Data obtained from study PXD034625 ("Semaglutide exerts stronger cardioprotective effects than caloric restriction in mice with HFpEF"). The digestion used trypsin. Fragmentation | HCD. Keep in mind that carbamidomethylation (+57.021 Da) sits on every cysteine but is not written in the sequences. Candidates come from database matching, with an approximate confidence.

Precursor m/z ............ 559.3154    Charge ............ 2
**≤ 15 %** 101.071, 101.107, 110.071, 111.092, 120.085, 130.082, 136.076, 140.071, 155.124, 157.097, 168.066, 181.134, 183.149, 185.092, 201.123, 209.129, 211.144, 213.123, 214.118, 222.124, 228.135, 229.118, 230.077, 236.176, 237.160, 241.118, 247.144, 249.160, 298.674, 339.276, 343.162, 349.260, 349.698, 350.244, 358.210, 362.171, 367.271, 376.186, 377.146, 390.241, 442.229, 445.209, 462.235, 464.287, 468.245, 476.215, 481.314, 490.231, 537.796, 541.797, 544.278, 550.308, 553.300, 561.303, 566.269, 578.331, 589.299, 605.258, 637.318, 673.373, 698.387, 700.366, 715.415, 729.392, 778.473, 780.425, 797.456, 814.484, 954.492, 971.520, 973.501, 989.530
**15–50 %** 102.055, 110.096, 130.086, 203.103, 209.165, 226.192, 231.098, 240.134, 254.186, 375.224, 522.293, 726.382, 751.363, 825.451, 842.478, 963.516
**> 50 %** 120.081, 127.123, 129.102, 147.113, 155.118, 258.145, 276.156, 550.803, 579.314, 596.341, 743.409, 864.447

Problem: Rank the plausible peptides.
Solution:
1. [Delta:H(2)C(2)]-KVINDFVEK [strong, 90%]

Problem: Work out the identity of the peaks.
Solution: 101.107 imm. K; 102.055 imm. E; 120.081 imm. F; 127.123 a_1; 129.102 y_1-H2O; 130.086 y_1-NH3; 147.113 y_1; 155.118 b_1; 201.123 VE-CO internal; 226.192 a_2; 228.135 IN internal; 229.118 VE internal; 230.077 ND internal; 236.176 b_2-H2O; 237.160 b_2-NH3; 247.144 FV internal; 254.186 b_2; 258.145 y_2-H2O; 276.156 y_2; 298.674 b_5 2+; 339.276 a_3; 343.162 IND internal; 349.260 b_3-H2O; 350.244 b_3-NH3; 362.171 DFV internal; 367.271 b_3; 375.224 y_3; 376.186 y_6 2+; 377.146 NDF internal; 442.229 VIND internal; 464.287 b_4-NH3; 476.215 NDFV internal; 481.314 b_4; 490.231 INDF internal; 522.293 y_4; 550.308 parent-H2O 2+; 550.803 parent-NH3 2+; 578.331 b_5-H2O; 579.314 b_5-NH3; 596.341 b_5; 637.318 y_5; 715.415 a_6; 726.382 b_6-NH3; 743.409 b_6; 751.363 y_6; 814.484 a_7; 825.451 b_7-NH3; 842.478 b_7; 864.447 y_7; 954.492 b_8-NH3; 963.516 y_8; 971.520 b_8